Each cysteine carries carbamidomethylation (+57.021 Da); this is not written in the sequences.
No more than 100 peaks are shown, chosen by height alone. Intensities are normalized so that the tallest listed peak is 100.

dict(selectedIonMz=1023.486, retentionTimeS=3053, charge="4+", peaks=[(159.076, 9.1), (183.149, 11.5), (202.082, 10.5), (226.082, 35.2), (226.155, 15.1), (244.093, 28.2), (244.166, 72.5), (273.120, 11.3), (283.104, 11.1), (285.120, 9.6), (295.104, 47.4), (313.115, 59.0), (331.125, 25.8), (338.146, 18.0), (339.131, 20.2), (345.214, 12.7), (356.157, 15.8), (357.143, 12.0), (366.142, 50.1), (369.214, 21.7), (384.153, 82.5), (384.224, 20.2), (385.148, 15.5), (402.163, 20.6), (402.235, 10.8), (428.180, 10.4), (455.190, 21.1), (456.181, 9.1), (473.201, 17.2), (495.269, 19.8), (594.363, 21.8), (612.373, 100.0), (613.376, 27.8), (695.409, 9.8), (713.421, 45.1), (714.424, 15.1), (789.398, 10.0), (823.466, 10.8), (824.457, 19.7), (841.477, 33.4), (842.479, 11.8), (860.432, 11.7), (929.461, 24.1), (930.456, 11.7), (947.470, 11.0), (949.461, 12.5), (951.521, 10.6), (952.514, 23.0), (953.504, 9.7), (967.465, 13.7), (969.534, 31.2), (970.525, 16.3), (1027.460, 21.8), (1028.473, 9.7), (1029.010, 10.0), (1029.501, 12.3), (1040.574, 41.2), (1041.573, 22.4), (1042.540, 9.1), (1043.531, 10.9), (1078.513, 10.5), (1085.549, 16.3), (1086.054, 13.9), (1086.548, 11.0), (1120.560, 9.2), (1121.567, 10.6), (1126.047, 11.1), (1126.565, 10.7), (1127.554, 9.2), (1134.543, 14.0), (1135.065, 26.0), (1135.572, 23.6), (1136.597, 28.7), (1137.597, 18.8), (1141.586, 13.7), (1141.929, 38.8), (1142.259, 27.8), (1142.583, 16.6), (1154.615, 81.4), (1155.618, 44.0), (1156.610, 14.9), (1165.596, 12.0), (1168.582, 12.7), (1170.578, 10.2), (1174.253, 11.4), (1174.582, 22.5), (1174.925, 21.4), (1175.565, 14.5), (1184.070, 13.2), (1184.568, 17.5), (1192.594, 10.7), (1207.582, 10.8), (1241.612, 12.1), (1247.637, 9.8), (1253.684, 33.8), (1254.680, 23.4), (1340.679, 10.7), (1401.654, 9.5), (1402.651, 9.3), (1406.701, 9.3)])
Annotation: 244.166 (y2 +PK) | 345.214 (y3 +T) | 402.235 (y4 +G) | 612.373 (y6 +PL) | 713.421 (y7 +T) | 841.477 (y8 +Q) | 969.534 (y9 +Q) | 1040.574 (y10 +A) | 1154.615 (y11 +N) | 1253.684 (y12 +V) | 970.525 (y18++) | 244.093 (b2 +EN) | 331.125 (b3 +S) | 402.163 (b4 +A) | 473.201 (b5 +A) | 967.465 (b10) | 226.155 (y2-H2O) | 384.224 (y4-H2O) | 594.363 (y6-H2O) | 695.409 (y7-H2O) | 823.466 (y8-H2O) | 824.457 (y8-NH3) | 951.521 (y9-H2O) | 952.514 (y9-NH3) | 1136.597 (y11-H2O) | 226.082 (b2-H2O) | 313.115 (b3-H2O) | 384.153 (b4-H2O) | 455.190 (b5-H2O) | 949.461 (b10-H2O) | 1027.460 (b20-H3PO4++) | 159.076 (internal SA) | 202.082 (internal NS) | 273.120 (internal NSA) | 369.214 (internal TPLG) | 495.269 (internal PSPGR) | 613.376 (y6 13C) | 714.424 (y7 13C) | 842.479 (y8 13C) | 1041.573 (y10 13C) | 1137.597 (y11-H2O 13C) | 1155.618 (y11 13C) | 1254.680 (y12 13C)
First choice: ENSAAPSPGRPQS[Phospho]AS[Phospho]PAKEEQKSETLVNAQQTPLGTPK [65%]; else ENSAAPS[Phospho]PGRPQSAS[Phospho]PAKEEQKSETLVNAQQTPLGTPK [25%]; else ENSAAPS[Phospho]PGRPQS[Phospho]ASPAKEEQKSETLVNAQQTPLGTPK [5%]
The peaks do not settle the modification site.
From protein: Paralemmin-1 (Palm, Q9Z0P4) | Precursor neutral mass: 4089.915 Da

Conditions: The analysed material came from Mus musculus. The sample: strain: C57; material: sensorimotor cortex homogenate; treatment: monomeric alpha-synuclein (control); time: 3 months post-injection; extract: phosphopeptide enrichment (PolyMAC). Enzyme: trypsin. Instrument and fragmentation method: Orbitrap Fusion Lumos, HCD.